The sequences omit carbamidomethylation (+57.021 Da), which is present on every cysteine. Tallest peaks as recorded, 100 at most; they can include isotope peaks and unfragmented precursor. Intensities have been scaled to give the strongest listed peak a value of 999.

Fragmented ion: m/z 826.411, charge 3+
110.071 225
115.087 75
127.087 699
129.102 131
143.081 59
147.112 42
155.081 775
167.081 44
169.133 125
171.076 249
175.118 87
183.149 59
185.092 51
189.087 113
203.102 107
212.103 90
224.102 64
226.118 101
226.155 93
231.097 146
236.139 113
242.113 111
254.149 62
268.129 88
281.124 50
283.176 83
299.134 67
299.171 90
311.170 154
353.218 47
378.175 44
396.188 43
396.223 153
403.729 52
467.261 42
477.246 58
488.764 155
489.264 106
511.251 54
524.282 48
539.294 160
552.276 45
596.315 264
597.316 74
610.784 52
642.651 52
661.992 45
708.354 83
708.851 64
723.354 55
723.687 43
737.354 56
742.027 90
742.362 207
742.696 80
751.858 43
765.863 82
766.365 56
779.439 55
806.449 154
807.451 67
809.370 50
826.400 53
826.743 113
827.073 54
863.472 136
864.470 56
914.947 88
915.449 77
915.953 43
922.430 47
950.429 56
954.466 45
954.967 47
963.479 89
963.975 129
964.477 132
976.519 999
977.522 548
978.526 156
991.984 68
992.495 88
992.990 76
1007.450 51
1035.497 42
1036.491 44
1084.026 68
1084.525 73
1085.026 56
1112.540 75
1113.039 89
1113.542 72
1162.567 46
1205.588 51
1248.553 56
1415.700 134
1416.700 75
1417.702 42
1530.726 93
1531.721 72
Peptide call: GPVGPSGPP[Oxidation]GKDGTSGHP[Oxidation]GPIGPP[Oxidation]GPR
Confidence: likely, 70%
Lower-ranked matches: none of these [unlikely, 30%]
Peak labels: 976.519 y10, 155.081 b2, 127.087 a2, 977.522 y10 isotope, 596.315 y6, 171.076 internal-P[Oxidation]G, 110.071 Imm-H, 742.362 y24+++ isotope, 539.294 y5, 978.526 y10 2nd isotope, 488.764 y10++, 806.449 y8, 311.170 b4, 396.223 internal-PP[Oxidation]GK, 863.472 y9, 1415.700 y15, 964.477 y20++ 2nd isotope, 963.975 y20++ isotope, 189.087 internal-TS, 236.139 b3-H2O, 242.113 internal-GPS, 489.264 y10++ isotope, 1530.726 y16, 226.155 a3, 299.171 internal-P[Oxidation]GK, 742.027 y24+++, 1113.039 y24++ isotope, 963.479 y20++, 992.495 y21++ isotope, 268.129 internal-GPP[Oxidation], 914.947 y19++, 175.118 y1, 283.176 a4, 708.354 y15++, 765.863 y16++, 742.696 y24+++ 2nd isotope, 915.449 y19++ isotope, 992.990 y21++ 2nd isotope, 1112.540 y24++, 1416.700 y15 isotope, 597.316 y6 isotope, 1084.525 y23++ isotope, 1113.542 y24++ 2nd isotope, 1531.721 y16 isotope, 991.984 y21++, 1084.026 y23++, 807.451 y8 isotope, 299.134 internal-GPSG, 224.102 internal-GPS-H2O, 708.851 y15++ isotope, 254.149 b3, 143.081 internal-P[Oxidation]G-CO, 477.246 b6-H2O, 766.365 y16++ isotope, 1085.026 y23++ 2nd isotope, 864.470 y9 isotope, 511.251 internal-PP[Oxidation]GKD, 403.729 y8++, 185.092 internal-PS, 524.282 a7, 954.967 y20-H2O++ isotope, 552.276 b7, 954.466 y20-H2O++, 167.081 internal-PS-H2O, 915.953 y19++ 2nd isotope, 1417.702 y15 2nd isotope, 1035.497 y22++

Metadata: Biological source: Homo sapiens. The sample: material: normal palmar fascia explant tissue; clinical group: normal (carpal tunnel surgery control). Peptides were generated by digestion with trypsin. MS used: Q Exactive.